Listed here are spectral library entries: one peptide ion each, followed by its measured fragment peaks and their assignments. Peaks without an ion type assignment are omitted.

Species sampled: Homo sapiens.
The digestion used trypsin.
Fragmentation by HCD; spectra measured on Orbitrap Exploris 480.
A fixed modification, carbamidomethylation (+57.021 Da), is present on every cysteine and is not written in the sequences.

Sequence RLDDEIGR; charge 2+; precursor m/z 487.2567
817.405 → 43 <y(7)> / 799.393 → 22 <b(7)> /
782.370 → 4 <b(7)-NH3> / 771.406 → 4 <a(7)> /
742.373 → 27 <b(6)> / 725.347 → 5 <b(6)-NH3> /
714.378 → 12 <a(6)> / 704.321 → 23 <y(6)> /
629.290 → 54 <b(5)> / 612.263 → 12 <b(5)-NH3> /
601.296 → 7 <a(5)> / 589.295 → 35 <y(5)> /
500.247 → 56 <b(4)> / 483.221 → 12 <b(4)-NH3> /
478.745 → 100 <precursor-NH3++> / 478.252 → 4 <precursor-H2O++> /
474.268 → 47 <y(4)> / 456.257 → 4 <y(4)-H2O> /
385.220 → 21 <b(3)> / 368.194 → 5 <b(3)-NH3> /
345.225 → 30 <y(3)> / 328.199 → 4 <y(3)-NH3> /
270.193 → 4 <b(2)> / 253.166 → 4 <b(2)-NH3> /
232.141 → 5 <y(2)> / 215.115 → 21 <y(2)-NH3> /
175.120 → 46 <y(1)> / 171.113 → 5 <int. IG> /
158.093 → 21 <y(1)-NH3> / 157.109 → 11 <y(1)-H2O>
Probability correct: 0.99

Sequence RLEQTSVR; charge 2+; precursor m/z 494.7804
832.455 → 37 <y(7)> / 814.445 → 29 <b(7)> /
797.417 → 4 <b(7)-NH3> / 786.449 → 31 <a(7)> /
719.377 → 17 <y(6)> / 715.378 → 27 <b(6)> /
698.354 → 6 <b(6)-NH3> / 697.361 → 8 <b(6)-H2O> /
687.381 → 4 <a(6)> / 628.346 → 7 <b(5)> /
611.322 → 3 <b(5)-NH3> / 600.349 → 3 <a(5)> /
590.327 → 15 <y(5)> / 527.295 → 6 <b(4)> /
486.269 → 100 <precursor-NH3++> / 485.780 → 15 <precursor-H2O++> /
462.269 → 3 <y(4)> / 399.238 → 9 <b(3)> /
349.186 → 5 <b(6)-H2O++> / 344.193 → 4 <y(3)-NH3> /
305.671 → 4 <b(5)-H2O++> / 274.189 → 4 <y(2)> /
270.193 → 2 <b(2)> / 257.161 → 10 <y(2)-NH3> /
175.120 → 79 <y(1)> / 158.093 → 20 <y(1)-NH3> /
157.109 → 13 <y(1)-H2O>
Probability correct: 0.99